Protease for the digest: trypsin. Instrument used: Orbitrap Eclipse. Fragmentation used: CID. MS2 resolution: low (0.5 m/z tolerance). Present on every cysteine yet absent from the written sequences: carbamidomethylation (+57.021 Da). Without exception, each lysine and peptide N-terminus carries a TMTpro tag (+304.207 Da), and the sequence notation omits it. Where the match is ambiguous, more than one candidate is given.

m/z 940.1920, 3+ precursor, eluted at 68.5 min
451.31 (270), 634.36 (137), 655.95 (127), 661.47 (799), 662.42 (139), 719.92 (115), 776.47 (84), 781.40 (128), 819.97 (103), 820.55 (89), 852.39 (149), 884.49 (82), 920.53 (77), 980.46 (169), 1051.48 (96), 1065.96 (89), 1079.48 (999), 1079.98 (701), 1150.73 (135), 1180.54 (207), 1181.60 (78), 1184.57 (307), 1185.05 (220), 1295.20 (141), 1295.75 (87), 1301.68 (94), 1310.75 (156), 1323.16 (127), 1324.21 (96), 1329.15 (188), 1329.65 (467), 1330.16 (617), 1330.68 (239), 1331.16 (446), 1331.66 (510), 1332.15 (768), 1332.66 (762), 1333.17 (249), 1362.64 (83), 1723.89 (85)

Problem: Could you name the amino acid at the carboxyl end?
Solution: K (lysine).

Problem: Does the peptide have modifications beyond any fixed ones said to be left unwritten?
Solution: Modifications to report: none.

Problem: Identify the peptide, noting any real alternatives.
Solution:
  AEEFAQAESLQCGKPIK (very high)

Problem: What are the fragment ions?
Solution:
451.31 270 y1
634.36 137 b3 or b9^2
655.95 127 y6^2
661.47 799 y3
662.42 139 y3 M+1
719.92 115 y7^2
776.47 84 y8^2
781.40 128 b4
819.97 103 y9^2
820.55 89 ?
852.39 149 b5
884.49 82 y10^2
920.53 77 y11^2
980.46 169 b6
1051.48 96 b7
1065.96 89 ?
1079.48 999 b14^2
1079.98 701 ?
1150.73 135 y5
1180.54 207 b8
1181.60 78 b8 M+1
1184.57 307 b16^2
1185.05 220 ?
1295.20 141 ?
1295.75 87 ?
1301.68 94 ?
1310.75 156 y6
1323.16 127 ?
1324.21 96 ?
1329.15 188 ?
1329.65 467 ?
1330.16 617 ?
1330.68 239 ?
1331.16 446 ?
1331.66 510 ?
1332.15 768 ?
1332.66 762 ?
1333.17 249 ?
1362.64 83 b10-H2O
1723.89 85 ?

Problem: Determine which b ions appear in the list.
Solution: b4, b5, b6, b7, b8, b14 and b16.

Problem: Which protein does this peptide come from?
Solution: 4-aminobutyraldehyde dehydrogenase (KY5_5822, A0A291QGB6), residues 89 to 105.

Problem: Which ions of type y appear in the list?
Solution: y1, y3, y5, y6, y7, y8, y9, y10 and y11.